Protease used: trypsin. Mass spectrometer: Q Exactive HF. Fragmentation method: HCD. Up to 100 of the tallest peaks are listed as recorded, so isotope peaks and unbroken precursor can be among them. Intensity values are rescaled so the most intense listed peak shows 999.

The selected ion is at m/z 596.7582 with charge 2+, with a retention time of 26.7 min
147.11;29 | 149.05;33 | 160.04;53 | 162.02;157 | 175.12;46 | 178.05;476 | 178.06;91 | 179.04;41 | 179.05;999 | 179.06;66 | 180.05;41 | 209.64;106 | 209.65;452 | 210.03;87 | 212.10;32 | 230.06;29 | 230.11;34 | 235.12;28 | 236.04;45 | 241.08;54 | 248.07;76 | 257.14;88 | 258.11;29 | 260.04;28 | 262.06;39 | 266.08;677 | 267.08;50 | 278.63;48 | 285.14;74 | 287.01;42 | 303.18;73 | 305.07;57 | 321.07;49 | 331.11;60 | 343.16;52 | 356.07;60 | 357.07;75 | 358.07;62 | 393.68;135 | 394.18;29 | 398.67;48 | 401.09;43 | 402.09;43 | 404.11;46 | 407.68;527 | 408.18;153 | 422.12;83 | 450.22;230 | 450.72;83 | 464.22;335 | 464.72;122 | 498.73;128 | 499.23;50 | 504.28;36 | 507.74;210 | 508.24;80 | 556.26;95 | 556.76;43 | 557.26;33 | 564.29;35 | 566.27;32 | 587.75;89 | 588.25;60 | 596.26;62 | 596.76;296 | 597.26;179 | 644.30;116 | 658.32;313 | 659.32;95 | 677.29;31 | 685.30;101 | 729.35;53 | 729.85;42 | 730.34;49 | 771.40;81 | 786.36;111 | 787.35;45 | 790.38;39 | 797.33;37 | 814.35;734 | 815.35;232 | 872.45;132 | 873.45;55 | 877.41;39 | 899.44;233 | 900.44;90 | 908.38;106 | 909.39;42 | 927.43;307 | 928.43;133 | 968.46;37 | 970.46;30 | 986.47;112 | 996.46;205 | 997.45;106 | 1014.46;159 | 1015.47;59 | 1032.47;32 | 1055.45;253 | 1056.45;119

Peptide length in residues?
Residues: 9.

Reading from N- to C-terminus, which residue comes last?
Cysteine [C].

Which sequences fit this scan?
HFRDEELSC(cam) [99%]

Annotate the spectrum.
179.05 = y1, 266.08 = y2, 908.38 = y7, 1055.45 = y8, 285.14 = b2, 556.26 = b4, 278.63 = b4^2+, 685.30 = b5, 343.16 = b5^2+, 814.35 = b6, 407.68 = b6^2+, 927.43 = b7, 464.22 = b7^2+, 1014.46 = b8, 507.74 = b8^2+, 248.07 = y2-H2O, 797.33 = b6-NH3, 398.67 = b6-H2O^2+, 996.46 = b8-H2O, 498.73 = b8-H2O^2+, 257.14 = a2, 786.36 = a6, 899.44 = a7, 986.47 = a8, 587.75 = precursor-H2O^2+, 596.76 = precursor^2+, 180.05 = y1 13C, 267.08 = y2 13C, 408.18 = b6^2+ 13C, 464.72 = b7^2+ 13C, 499.23 = b8-H2O^2+ 13C, 508.24 = b8^2+ 13C, 588.25 = precursor-H2O^2+ 13C, 597.26 = precursor^2+ 13C, 787.35 = a6 13C, 815.35 = b6 13C, 900.44 = a7 13C, 909.39 = y7 13C, 928.43 = b7 13C, 1015.47 = b8 13C, 1056.45 = y8 13C